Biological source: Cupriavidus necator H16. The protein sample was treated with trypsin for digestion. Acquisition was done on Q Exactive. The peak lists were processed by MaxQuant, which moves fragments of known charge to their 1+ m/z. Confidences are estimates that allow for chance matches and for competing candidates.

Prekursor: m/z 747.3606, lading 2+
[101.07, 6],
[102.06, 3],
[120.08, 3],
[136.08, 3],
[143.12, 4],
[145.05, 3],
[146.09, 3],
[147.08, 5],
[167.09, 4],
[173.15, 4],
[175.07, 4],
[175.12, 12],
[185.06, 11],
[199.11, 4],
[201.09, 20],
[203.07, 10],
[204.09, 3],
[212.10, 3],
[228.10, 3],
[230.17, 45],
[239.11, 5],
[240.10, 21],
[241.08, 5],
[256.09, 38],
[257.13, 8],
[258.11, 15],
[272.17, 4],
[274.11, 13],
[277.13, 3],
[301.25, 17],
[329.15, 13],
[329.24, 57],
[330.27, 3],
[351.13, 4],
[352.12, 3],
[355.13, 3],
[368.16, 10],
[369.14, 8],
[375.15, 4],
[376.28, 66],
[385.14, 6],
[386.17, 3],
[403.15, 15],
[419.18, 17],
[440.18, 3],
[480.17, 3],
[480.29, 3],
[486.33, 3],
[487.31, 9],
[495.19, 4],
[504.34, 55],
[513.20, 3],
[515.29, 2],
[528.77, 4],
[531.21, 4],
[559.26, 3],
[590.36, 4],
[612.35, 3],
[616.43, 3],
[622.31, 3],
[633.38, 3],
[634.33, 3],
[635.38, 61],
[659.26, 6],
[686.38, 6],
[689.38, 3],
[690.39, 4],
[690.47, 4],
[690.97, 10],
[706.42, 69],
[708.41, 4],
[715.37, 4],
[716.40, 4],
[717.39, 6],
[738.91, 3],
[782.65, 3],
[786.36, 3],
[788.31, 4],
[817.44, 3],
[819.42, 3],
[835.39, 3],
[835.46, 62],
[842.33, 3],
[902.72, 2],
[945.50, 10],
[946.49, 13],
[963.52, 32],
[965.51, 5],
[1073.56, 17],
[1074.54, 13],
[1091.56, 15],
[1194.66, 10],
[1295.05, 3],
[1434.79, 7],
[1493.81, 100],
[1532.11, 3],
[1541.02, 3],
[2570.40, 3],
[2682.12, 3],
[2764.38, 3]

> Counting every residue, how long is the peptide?
Peptide length = 11 residues.

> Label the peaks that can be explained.
376.28 -> y(1) +K[TMT6plex] | 504.34 -> y(2) +Q | 635.38 -> y(3) +M | 706.42 -> y(4) +A | 835.46 -> y(5) +E | 963.52 -> y(6) +Q | 1091.56 -> y(7) +Q | 203.07 -> b(2) +DS | 274.11 -> b(3) +A | 403.15 -> b(4) +E | 531.21 -> b(5) +Q | 659.26 -> b(6) +Q | 788.31 -> b(7) +E | 486.33 -> y(2)-H2O | 487.31 -> y(2)-NH3 | 689.38 -> y(4)-NH3 | 817.44 -> y(5)-H2O | 945.50 -> y(6)-H2O | 946.49 -> y(6)-NH3 | 1073.56 -> y(7)-H2O | 1074.54 -> y(7)-NH3 | 185.06 -> b(2)-H2O | 256.09 -> b(3)-H2O | 385.14 -> b(4)-H2O | 513.20 -> b(5)-H2O | 842.33 -> b(8)-NH3 | 175.07 -> a(2) | 375.15 -> a(4) | 201.09 -> int AE | 240.10 -> int EQ-H2O | 257.13 -> int QQ | 258.11 -> int EQ | 329.15 -> int AEQ | 368.16 -> int EQQ-H2O | 386.17 -> int EQQ | 101.07 -> imm. Q | 102.06 -> imm. E | 230.17 -> cleaved tag

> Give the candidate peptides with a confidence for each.
DSAEQQEAMQK[TMT6plex], probability 0.99

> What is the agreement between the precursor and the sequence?
The computed m/z is 747.3588; the error is therefore +2.4 ppm.